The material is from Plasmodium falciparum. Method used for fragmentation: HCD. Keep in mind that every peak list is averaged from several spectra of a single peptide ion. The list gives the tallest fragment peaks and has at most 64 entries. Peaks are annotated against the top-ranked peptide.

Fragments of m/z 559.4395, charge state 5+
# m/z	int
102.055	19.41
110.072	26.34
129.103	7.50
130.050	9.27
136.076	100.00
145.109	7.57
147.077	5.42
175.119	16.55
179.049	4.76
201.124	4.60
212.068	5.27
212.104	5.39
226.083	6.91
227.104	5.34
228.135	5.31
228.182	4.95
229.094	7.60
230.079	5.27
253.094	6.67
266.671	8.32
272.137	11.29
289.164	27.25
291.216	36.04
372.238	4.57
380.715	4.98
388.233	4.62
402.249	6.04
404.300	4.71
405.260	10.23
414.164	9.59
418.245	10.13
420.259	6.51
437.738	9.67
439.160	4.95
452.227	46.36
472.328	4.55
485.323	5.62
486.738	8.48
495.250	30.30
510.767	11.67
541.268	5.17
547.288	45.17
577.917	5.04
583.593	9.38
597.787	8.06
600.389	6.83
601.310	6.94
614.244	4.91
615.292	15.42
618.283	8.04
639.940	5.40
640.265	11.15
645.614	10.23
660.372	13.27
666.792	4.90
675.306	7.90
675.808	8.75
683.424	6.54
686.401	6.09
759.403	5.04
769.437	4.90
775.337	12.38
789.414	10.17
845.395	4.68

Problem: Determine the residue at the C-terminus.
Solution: Arginine, i.e. R.

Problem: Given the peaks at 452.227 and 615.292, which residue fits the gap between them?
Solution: Spacing 163.065 -> tyrosine (Y), residue mass 163.063.

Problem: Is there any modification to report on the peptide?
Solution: Yes: an iTRAQ 4-plex tag on the N-terminus and an iTRAQ 4-plex tag on K1.

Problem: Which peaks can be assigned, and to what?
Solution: Imm-E = 102.055, Imm-H = 110.072, Imm-Y = 136.076, intact tag = 145.109, y1 = 175.119, int NN = 229.094, int DN = 230.079, int HD = 253.094, b2++ = 266.671, y2-NH3 = 272.137, y2 = 289.164, b4++ = 380.715, b5++ = 437.738, int HDAD = 439.160, y3 = 452.227, b6-NH3++ = 486.738, b6++ = 495.250, b12+++ = 583.593, y4 = 615.292, b8++ = 618.283, b14+++ = 645.614, b9-NH3++ = 666.792, b9++ = 675.306, b9++ M+1 = 675.808

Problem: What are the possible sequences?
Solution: (itraq4)-K(itraq4)DNNNDMDNFHDADEDYYNR [99%]

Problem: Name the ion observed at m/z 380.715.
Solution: m/z 380.715 is labelled b4++, which refers to the first 4 residues (KDNN), charge 2+.

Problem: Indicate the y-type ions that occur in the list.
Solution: y1, y2, y3 and y4.